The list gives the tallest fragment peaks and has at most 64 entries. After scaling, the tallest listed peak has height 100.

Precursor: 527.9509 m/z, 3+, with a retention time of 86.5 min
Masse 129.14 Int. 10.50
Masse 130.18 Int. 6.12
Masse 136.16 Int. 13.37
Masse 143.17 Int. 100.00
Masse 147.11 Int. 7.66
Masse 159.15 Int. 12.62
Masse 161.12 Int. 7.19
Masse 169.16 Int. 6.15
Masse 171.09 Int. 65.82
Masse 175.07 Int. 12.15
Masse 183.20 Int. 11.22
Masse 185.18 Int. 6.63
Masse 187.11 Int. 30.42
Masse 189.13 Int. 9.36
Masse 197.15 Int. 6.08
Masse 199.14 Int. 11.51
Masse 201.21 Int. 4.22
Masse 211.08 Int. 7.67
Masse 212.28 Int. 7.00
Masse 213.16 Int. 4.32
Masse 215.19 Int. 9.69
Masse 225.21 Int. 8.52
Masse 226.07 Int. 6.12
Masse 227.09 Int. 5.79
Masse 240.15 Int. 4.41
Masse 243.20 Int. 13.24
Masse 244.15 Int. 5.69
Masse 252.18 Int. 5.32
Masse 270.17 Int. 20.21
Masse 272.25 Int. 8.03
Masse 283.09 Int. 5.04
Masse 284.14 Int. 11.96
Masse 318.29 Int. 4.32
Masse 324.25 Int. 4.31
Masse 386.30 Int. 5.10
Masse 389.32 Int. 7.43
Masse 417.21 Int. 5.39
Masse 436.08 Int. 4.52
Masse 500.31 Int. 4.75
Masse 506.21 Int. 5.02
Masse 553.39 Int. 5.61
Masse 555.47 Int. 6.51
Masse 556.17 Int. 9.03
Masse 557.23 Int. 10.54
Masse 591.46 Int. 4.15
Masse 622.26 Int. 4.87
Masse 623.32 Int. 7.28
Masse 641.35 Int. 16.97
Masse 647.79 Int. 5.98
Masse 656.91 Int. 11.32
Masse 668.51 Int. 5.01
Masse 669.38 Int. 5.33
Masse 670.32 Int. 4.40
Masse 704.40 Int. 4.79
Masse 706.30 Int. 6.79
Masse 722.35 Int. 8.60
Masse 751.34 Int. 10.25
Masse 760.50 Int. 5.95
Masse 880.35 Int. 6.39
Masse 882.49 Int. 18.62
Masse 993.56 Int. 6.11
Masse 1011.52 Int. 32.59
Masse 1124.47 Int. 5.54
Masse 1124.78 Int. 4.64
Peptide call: AVVSTIEGALHDKEL
Estimated probability: 99%
Close rivals: nothing close
Formula: C69H116N18O24
Theoretical neutral mass: 1580.8410 Da
Mass error: -6.4 ppm
Intensity explained: 46%
Bonds covered: 6 of 14
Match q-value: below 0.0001
From protein: Peptidylprolyl isomerase (AB1Y20_013552, A0AB34II69)
Protein positions: 225-239
Residues the ladder does not order: A1-V2, S4-I6, G8-L10, H11-D12, K13-L15
Assignments: 143.17 = a2 | 171.09 = b2 | 243.20 = y2-H2O | 252.18 = b3-H2O | 270.17 = b3 | 389.32 = y3 | 506.21 = y9^2 | 553.39 = b6-H2O | 623.32 = y5-H2O | 641.35 = y5 | 656.91 = y12^2 | 706.30 = y13^2 | 882.49 = y8 | 1011.52 = y9

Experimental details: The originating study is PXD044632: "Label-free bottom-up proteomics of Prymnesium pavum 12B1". Source species: Prymnesium parvum. Conditions of this sample: strain: 12B1; material: lyophilized cell pellet; extract: tryptic peptides (urea/SDS lysate). Protease: trypsin. Instrument used: Orbitrap Fusion. Fragmentation used: HCD. MS2 resolution: low (0.5 m/z tolerance).